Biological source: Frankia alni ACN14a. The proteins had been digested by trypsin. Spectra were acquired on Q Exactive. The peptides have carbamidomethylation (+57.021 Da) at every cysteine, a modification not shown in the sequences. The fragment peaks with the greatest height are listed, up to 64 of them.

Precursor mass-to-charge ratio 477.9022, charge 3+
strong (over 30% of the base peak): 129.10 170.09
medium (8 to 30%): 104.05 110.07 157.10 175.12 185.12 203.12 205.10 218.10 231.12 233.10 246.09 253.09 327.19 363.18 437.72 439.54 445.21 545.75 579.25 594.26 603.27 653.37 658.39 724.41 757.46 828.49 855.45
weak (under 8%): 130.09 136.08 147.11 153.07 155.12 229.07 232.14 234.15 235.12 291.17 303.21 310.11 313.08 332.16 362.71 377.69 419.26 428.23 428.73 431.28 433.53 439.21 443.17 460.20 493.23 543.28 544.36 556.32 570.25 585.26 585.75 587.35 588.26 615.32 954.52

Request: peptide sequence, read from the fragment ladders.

From precursor m/z 477.9022 and charge 3+, the neutral mass comes to 1430.685 Da.

From a start of water plus a proton (19.018), the y ions read from the C-terminal end:
y1 147.11: +128.09 = K
y2 234.15: +87.04 = S
y3 291.17: +57.02 = G
y4 419.26: +128.09 = K
y5 556.32: +137.06 = H
y6 653.37: +97.05 = P
y7 724.41: +71.04 = A
y8 855.45: +131.04 = M
y9 954.52: +99.07 = V
Interval from the last y ion to the full peptide (MH+): 477.17 = a stretch that the mass alone does not identify

Reading, N- to C-terminus: (477.17 Da)VMAPHKGSK (unresolved stretches are given as masses).

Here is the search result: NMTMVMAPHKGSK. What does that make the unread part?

NMTM accounts for the 477.17 gap (calc. 477.172).
Total: 1430.683 Da calculated, 1430.685 Da from the precursor.

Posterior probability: 99%
Peak annotations:
m/z 104.05: M immonium
m/z 110.07: H immonium
m/z 129.10: y1-18
m/z 130.09: y1-17
m/z 147.11: y1
m/z 218.10: a2
m/z 229.07: b2-17
m/z 234.15: y2
m/z 246.09: b2
m/z 291.17: y3
m/z 327.19: y6(2+)
m/z 332.16: int. TMV
m/z 362.71: y7(2+)
m/z 419.26: y4
m/z 428.23: y8(2+)
m/z 543.28: y10(2+)
m/z 556.32: y5
m/z 653.37: y6
m/z 724.41: y7
m/z 855.45: y8
m/z 954.52: y9